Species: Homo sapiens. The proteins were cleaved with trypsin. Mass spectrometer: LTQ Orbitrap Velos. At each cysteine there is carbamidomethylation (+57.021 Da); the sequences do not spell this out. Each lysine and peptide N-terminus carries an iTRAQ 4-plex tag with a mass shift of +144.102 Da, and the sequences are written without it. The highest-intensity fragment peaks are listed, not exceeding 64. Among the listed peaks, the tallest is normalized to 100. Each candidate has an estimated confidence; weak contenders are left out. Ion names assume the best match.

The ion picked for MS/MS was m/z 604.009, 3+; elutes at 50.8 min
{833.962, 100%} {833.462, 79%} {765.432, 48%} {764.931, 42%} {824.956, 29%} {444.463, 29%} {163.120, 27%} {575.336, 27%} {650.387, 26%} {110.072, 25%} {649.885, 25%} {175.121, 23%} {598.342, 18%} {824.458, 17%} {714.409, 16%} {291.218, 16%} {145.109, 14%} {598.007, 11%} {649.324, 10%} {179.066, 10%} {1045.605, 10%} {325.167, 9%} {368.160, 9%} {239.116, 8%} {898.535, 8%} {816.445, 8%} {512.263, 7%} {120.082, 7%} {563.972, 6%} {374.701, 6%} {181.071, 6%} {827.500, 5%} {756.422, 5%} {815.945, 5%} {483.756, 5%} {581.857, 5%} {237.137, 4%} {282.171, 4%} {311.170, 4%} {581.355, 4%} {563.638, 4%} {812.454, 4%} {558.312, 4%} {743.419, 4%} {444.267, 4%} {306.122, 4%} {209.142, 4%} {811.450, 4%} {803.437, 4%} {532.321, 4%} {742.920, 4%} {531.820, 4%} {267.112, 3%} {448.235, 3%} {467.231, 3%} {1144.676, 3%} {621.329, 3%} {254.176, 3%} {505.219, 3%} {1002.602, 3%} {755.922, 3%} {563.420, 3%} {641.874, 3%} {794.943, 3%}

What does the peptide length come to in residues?
Length: 14 residues.

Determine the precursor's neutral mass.
1809.005 Da, obtained as 3 × (m/z − 1.00728).

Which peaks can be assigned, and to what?
110.072 immonium H
120.082 immonium F
145.109 cleaved tag
175.121 y1
254.176 a1
282.171 b1
325.167 b4(2+)
368.160 internal-TEH
374.701 b5(2+)
448.235 b6(2+)
467.231 internal-TEHV
483.756 b7(2+)
512.263 b3
531.820 y9(2+)
532.321 y9(2+)+i
558.312 y5-NH3
575.336 y5
581.355 y10(2+)
581.857 y10(2+)+i
598.007 p-H2O(3+)
598.342 p-H2O(3+)+i
621.329 a4
649.324 b4
649.885 y11(2+)
650.387 y11(2+)+i
714.409 y12(2+)
755.922 y13-H2O(2+)
756.422 y13-NH3(2+)
764.931 y13(2+)
765.432 y13(2+)+i
827.500 y7-NH3
898.535 y8-NH3
1045.605 y9-NH3
1144.676 y10-NH3

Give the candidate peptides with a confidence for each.
  HTEHVFALRPVGFR (fairly confident)